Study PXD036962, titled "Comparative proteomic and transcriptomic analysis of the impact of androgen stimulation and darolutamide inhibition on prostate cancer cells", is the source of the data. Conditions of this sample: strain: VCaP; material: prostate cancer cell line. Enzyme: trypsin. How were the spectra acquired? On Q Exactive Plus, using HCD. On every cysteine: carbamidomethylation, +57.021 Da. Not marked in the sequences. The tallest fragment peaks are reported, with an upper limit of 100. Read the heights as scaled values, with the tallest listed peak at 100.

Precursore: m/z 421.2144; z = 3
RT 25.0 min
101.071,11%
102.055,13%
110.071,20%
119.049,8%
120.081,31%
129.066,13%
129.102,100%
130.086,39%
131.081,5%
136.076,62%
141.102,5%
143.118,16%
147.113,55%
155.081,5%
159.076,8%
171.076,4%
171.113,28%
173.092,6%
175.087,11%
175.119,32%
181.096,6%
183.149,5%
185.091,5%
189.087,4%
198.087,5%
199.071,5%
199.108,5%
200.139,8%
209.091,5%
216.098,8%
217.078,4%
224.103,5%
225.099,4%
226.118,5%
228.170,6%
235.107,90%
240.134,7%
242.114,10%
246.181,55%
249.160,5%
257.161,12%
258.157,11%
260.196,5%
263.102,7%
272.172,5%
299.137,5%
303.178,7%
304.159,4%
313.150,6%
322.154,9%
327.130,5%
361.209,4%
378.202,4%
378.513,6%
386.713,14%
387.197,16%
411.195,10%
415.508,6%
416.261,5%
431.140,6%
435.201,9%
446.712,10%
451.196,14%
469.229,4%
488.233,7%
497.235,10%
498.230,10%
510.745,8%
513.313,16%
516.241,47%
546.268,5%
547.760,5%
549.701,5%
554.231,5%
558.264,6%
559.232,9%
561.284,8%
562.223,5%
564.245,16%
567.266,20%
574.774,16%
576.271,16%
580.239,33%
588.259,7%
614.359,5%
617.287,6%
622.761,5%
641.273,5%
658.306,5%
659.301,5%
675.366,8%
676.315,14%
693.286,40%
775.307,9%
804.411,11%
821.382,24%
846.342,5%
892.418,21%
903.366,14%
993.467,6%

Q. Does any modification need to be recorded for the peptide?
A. No reportable modification.

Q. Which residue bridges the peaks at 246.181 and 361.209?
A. The separation is 115.028, consistent with aspartate (D) at residue mass 115.027.

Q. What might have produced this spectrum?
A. LGASEKDAEDVK
Assignment confidence: near certain, 99%

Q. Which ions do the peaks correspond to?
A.
ion	m/z
imm. E	102.055
y1-H2O	129.102
y1-NH3	130.086
a2	143.118
y1	147.113
b2	171.113
internal GAS-H2O	198.087
internal GAS	216.098
y2-H2O	228.170
y2	246.181
y3	361.209
internal DAED	431.140
y9^2	510.745
y10^2	546.268
b11^2	558.264
y5	561.284
y11^2	574.774
y6-H2O	658.306
y6	676.315
y7	804.411

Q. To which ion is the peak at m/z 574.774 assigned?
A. The identity of the m/z 574.774 peak is y11^2: the last 11 residues (GASEKDAEDVK), charge 2+.

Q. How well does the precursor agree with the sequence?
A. Using the theoretical m/z of 421.2139, one obtains an error of +1.3 ppm.